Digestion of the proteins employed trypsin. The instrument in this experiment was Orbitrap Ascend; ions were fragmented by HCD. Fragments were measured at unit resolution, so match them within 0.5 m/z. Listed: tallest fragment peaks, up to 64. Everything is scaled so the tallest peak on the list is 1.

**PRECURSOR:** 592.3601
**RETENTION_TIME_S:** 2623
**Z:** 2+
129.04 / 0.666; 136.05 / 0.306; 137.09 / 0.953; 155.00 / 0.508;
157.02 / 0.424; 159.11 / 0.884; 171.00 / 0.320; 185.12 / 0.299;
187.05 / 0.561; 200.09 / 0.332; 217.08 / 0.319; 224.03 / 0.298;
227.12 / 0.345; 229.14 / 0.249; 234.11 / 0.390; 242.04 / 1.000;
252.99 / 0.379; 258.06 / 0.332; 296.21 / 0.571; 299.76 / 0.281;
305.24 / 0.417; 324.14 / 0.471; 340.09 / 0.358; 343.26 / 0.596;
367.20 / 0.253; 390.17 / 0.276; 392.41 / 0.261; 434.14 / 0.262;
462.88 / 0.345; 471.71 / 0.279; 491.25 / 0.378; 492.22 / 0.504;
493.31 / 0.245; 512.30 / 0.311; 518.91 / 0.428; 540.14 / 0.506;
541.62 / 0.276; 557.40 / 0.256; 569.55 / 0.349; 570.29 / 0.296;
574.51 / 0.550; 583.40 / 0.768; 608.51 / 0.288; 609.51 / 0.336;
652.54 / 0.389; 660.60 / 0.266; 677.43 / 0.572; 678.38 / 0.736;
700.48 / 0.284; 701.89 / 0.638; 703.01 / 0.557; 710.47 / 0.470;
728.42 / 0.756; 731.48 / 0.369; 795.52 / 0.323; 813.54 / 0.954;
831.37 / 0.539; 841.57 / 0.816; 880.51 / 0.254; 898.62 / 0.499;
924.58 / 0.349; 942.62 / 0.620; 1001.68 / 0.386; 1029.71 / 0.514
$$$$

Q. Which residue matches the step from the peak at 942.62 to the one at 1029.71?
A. Observed 87.09, residue mass 87.03, matched to serine (S).

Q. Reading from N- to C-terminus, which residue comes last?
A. Lysine (K).

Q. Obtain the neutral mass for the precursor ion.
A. First m/z − 1.00728, then × 2: 1182.706 Da.

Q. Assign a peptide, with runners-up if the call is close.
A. R(+10)LIFSTITSK(+8) (high)

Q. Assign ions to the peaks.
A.
- y_1, 155.00
- y_2, 242.04
- y_3, 343.26
- y_5, 557.40
- b_6, 728.42
- b_7, 841.57
- b_8, 942.62
- b_8++, 471.71
- b_9, 1029.71
- y_1-H2O, 137.09
- y_2-H2O, 224.03
- a_6, 700.48
- prec-H2O++, 583.40

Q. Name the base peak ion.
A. m/z 242.04: y_2, the last 2 residues (SK), charge 1+.